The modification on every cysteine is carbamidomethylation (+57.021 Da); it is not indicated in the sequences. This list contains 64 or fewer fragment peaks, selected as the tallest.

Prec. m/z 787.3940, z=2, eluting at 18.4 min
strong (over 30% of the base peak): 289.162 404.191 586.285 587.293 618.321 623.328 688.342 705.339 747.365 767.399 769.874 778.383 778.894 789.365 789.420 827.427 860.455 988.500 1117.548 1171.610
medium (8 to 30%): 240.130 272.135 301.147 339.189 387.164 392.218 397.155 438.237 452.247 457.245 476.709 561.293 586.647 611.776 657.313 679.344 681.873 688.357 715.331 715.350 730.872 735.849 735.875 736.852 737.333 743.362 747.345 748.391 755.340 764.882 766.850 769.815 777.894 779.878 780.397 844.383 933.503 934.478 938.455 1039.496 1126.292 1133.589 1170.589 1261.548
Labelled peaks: y2-NH3 (272.135) | y2 (289.162) | a3 (301.147) | y3-NH3 (387.164) | y3 (404.191) | b4 (457.245) | b5 (586.285) | y5 (618.321) | y10^2+ (623.328) | y11-NH3^2+ (679.344) | y12-NH3^2+ (743.362) | y6 (747.365) | p-H2O^2+ (778.383) | p-NH3^2+ (778.894) | b7 (827.427) | y7 (860.455) | b8-H2O (938.455) | y8 (988.500) | b9-H2O (1039.496) | y9 (1117.548) | b10 (1170.589)
Leading candidate: AQEKEQLETLN[+0.9840]NR
Assignment confidence: 95%
Modifications: deamidation on N11
Elemental formula: C64H108N20O26
Mass error: -0.6 ppm
Residues the ladder does not order: A1-E3, T9-L10, N12-R13

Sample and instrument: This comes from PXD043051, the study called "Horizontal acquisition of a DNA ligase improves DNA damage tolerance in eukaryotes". This sample is of Adineta vaga origin. Experimental condition: material: whole animal soluble protein extract. Digestion: trypsin. Mass spectrometer: timsTOF Pro.